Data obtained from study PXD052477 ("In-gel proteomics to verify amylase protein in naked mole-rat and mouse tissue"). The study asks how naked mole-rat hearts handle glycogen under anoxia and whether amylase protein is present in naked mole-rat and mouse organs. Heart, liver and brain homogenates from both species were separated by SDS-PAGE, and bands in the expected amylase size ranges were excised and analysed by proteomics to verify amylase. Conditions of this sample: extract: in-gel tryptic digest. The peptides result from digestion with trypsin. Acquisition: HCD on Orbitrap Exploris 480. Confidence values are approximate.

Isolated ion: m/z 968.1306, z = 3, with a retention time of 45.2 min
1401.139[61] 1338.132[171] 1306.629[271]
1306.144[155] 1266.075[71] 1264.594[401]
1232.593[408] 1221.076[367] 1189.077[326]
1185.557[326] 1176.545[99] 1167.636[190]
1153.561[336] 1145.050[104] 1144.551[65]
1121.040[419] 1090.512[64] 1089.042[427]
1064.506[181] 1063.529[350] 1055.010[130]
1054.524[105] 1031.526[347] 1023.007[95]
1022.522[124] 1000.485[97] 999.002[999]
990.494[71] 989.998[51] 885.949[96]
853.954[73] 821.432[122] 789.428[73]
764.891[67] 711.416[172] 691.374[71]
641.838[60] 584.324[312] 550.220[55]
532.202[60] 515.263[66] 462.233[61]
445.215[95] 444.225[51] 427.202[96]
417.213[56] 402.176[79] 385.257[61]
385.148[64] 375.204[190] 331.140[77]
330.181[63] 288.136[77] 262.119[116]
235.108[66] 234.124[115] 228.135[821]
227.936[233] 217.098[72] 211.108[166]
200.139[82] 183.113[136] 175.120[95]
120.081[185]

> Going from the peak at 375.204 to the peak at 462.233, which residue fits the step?
The step is 87.029; serine (S) has residue mass 87.032 and matches it.

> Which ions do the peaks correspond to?
| m/z | ion |
|---|---|
| 175.120 | y_1 +R |
| 385.257 | y_3 +PL |
| 711.416 | y_6 +PTQ |
| 1167.636 | y_9 +NWR |
| 584.324 | y_9^2 |
| 641.838 | y_10^2 +D |
| 691.374 | y_11^2 +V |
| 764.891 | y_12^2 +M(ox) |
| 821.432 | y_13^2 +L |
| 885.949 | y_14^2 +E |
| 999.002 | y_16^2 +PE |
| 1063.529 | y_17^2 +E |
| 1121.040 | y_18^2 +D |
| 1185.557 | y_19^2 +E |
| 1221.076 | y_20^2 +A |
| 1264.594 | y_21^2 +S |
| 1338.132 | y_22^2 +F |
| 228.135 | b_2 +LN |
| 375.204 | b_3 +F |
| 462.233 | b_4 +S |
| 789.428 | y_13-64^2 |
| 853.954 | y_14-64^2 |
| 989.998 | y_16-18^2 |
| 990.494 | y_16-17^2 |
| 1031.526 | y_17-64^2 |
| 1054.524 | y_17-18^2 |
| 1055.010 | y_17-17^2 |
| 1089.042 | y_18-64^2 |
| 1153.561 | y_19-64^2 |
| 1176.545 | y_19-18^2 |
| 1189.077 | y_20-64^2 |
| 1232.593 | y_21-64^2 |
| 211.108 | b_2-17 |
| 444.225 | b_4-18 |
| 515.263 | b_5-18 |
| 200.139 | a_2 |
| 217.098 | FS-18 internal |
| 234.124 | NF-28 internal |
| 235.108 | FS internal |
| 262.119 | NF internal |
| 120.081 | imm(F) |

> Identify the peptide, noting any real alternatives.
LNFSAEDEPEELM(ox)VDNWRPTQPLR
ID confidence: confident